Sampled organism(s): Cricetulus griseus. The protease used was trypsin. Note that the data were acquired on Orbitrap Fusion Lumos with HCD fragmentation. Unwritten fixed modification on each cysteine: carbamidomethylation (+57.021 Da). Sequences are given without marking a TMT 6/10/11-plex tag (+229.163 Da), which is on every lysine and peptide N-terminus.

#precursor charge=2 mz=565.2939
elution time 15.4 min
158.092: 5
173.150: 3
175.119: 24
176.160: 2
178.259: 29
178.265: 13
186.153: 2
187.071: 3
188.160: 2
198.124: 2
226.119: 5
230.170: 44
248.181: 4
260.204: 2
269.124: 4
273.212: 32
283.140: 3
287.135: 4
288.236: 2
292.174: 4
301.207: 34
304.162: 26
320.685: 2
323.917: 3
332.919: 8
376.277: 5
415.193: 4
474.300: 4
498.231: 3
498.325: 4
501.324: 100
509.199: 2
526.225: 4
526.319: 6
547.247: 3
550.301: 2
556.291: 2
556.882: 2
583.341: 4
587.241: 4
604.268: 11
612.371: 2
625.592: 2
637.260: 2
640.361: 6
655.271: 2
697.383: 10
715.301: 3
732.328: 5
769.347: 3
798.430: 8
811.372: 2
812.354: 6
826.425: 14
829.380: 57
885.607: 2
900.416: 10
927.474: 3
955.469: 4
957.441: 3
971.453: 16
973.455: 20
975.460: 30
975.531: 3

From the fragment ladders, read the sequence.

The precursor's neutral mass is 1128.573 Da, given m/z 565.2939 and charge 2+.

Reading the y ions from the C-terminus, with water plus a proton (19.018) as the start:
y1 175.119: +156.101 = R
y2 304.162: +129.043 = E
y ion 547.247: +243.085 = possibly D + Q, or E + N, or G + W
y ion 604.268: +57.021 = G
y ion 732.328: +128.060 = Q
y ion 829.380: +97.052 = P
Going from the last y ion to the whole peptide (MH+): 300.20 = A with the terminal +229.16

Take a proton (1.007) as the start and read the b series from the N-terminus:
b1 301.207: +300.200 = A with the terminal +229.16
b3 526.319: +225.112 = possibly P + Q
b4 583.341: +57.022 = G
b5 640.361: +57.020 = G
b6 697.383: +57.022 = G
b7 826.425: +129.042 = E
b8 955.469: +129.044 = E
Gap between the last b ion and the whole peptide (MH+, less water): 156.10 = R

The matched peptide reads APQGGGEER and has a calculated mass of 1128.573 Da.

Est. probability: 99%
Peaks accounted for: y1-NH3 (158.09) | y1 (175.12) | int GE (187.07) | int PQ-CO (198.12) | int PQ (226.12) | intact tag (230.17) | a1 (273.21) | int PQG (283.14) | y2-NH3 (287.14) | b1 (301.21) | y2 (304.16) | y8++ (415.19) | a3 (498.33) | int PQGGGE (526.23) | b3 (526.32) | y5 (547.25) | precursor-H2O++ (556.29) | b4 (583.34) | y6-NH3 (587.24) | y6 (604.27) | a5 (612.37) | b5 (640.36) | b6 (697.38) | y7-NH3 (715.30) | y7 (732.33) | a7 (798.43) | y8-H2O (811.37) | y8-NH3 (812.35) | b7 (826.43) | y8 (829.38) | a8 (927.47) | b8 (955.47)